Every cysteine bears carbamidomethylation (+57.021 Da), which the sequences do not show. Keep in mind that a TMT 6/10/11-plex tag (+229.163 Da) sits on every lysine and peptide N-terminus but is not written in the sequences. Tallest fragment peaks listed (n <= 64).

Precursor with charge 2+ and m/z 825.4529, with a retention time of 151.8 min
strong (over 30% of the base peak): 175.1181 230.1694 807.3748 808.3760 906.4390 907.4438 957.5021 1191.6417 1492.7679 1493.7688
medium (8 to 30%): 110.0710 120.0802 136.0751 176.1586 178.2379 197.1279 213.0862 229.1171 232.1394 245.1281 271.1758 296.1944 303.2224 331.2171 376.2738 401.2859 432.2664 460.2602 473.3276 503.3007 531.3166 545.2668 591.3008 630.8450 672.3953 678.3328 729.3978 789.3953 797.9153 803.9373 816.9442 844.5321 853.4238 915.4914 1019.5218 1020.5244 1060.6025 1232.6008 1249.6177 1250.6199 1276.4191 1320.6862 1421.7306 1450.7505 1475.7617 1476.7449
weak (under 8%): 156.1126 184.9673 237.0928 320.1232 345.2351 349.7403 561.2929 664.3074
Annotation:
* 175.1181 = y1 +R
* 401.2859 = y3 +IL
* 331.2171 = b1 +T
* 460.2602 = b2 +E
* 591.3008 = b3 +M
* 678.3328 = b4 +S
* 807.3748 = b5 +E
* 906.4390 = b6 +V
* 1019.5218 = b7 +L
* 1249.6177 = b9 +TE
* 271.1758 = y2-NH3
* 303.2224 = a1
* 432.2664 = a2
* 816.9442 = precursor-NH3^2
* 230.1694 = tag ion
* 907.4438 = b6+i
* 1020.5244 = b7+i
Possible identities:
- TEMSEVLTEILR (0.99)
Mods: only the fixed ones
Error: +0.2 ppm
Bond coverage: 9 of 11
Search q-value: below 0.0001
Organism: Felis catus
Measured neutral mass: 1648.891 Da

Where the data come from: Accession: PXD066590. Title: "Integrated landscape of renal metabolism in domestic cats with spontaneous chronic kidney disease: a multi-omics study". Species: Felis catus. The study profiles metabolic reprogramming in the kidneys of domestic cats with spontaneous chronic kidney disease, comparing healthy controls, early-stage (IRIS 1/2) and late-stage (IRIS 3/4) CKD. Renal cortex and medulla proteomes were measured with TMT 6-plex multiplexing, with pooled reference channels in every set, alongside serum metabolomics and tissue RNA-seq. Recorded for this sample: material: kidney cortex. Cleavage enzyme: trypsin. Which instrument? Orbitrap Fusion Lumos.